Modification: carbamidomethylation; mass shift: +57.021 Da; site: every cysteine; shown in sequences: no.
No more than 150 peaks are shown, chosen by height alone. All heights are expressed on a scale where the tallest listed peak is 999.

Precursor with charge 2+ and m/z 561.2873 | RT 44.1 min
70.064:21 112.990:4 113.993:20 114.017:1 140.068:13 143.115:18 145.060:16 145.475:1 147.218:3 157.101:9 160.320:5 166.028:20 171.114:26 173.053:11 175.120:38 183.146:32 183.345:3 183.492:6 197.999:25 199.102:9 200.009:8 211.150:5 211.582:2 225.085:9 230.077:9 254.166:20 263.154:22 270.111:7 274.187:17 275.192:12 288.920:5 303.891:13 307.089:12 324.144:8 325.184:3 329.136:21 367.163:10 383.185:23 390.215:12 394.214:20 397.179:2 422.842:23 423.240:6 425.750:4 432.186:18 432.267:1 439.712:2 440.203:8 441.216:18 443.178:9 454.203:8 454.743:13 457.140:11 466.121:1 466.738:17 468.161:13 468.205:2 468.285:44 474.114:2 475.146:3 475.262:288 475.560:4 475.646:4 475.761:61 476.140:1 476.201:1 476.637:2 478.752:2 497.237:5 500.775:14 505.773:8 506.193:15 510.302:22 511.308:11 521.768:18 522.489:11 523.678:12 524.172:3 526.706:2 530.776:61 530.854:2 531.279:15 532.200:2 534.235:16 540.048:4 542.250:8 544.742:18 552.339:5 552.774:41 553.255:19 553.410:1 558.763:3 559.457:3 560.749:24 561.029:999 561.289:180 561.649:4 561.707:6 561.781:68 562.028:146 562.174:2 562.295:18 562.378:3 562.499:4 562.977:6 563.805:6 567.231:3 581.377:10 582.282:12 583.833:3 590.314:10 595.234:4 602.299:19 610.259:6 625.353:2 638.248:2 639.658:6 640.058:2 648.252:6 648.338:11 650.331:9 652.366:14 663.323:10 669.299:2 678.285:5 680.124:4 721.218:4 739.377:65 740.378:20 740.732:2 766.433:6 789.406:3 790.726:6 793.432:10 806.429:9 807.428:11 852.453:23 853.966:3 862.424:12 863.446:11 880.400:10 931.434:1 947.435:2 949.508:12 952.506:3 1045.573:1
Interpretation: [Carbamyl]-EPLNDVHVR
Confidence: strong, 90%
Also possible: none
Calculated mass: 1120.5625 Da | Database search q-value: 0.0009 | Order not shown by the fragments: V6-H7
Marked peaks: 70.064 Imm-P, 145.060 a1, 173.053 b1, 175.120 y1, 270.111 b2, 274.187 y2, 325.184 internal PLN, 383.185 b3, 394.214 y3-NH3, 466.738 y8-NH3 2+, 475.262 y8 2+, 475.761 y8 2+ M+1, 497.237 b4, 510.302 y4, 511.308 y4 M+1, 552.774 prec-NH3 2+, 595.234 b5-NH3, 739.377 y6, 740.378 y6 M+1, 852.453 y7, 947.435 b8, 949.508 y8

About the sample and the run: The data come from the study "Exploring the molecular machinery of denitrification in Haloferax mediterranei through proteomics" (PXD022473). Species sampled: Haloferax mediterranei ATCC 33500. Sample details: strain: R-4 (ATCC 33500); material: membrane fraction (detergent micelles); genotype: wild type; treatment: anaerobic with 50 mM nitrate (denitrifying); time: 6 days anaerobic incubation; medium: 20% salt water with 0.5% yeast extract; extract: Triton X-100 solubilised membrane proteins; method: reversed-phase peptide LC, positive ESI QTOF, Auto MS/MS. Digestion enzyme: trypsin. Peptides were fragmented with CID.